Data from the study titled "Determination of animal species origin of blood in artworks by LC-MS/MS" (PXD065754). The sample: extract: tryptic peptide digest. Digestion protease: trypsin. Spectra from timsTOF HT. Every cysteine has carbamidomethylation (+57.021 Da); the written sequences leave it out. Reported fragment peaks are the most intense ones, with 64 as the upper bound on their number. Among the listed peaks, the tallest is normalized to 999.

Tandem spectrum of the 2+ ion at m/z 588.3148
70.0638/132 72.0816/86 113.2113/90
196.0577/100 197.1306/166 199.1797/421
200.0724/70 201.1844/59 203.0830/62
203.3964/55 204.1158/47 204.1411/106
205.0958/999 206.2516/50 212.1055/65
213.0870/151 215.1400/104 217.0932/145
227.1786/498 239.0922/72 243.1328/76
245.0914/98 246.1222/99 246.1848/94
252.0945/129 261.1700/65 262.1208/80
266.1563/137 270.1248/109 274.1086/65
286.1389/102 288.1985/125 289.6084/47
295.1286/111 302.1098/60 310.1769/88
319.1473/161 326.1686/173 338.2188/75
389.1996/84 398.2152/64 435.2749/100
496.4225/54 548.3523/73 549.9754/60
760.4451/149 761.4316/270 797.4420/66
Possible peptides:
  GFNPPDLFIR (prob. 0.95)
Mods: none | Theoretical neutral mass: 1174.6135 Da | Error: +1.3 ppm | Species: Anser cygnoides | Measured neutral mass: 1174.615 Da
Fragment annotation: 70.0638 -> immonium P; 205.0958 -> b2; 288.1985 -> y2; 302.1098 -> b3-NH3; 326.1686 -> internal PDL; 435.2749 -> y3; 548.3523 -> y4; 760.4451 -> y6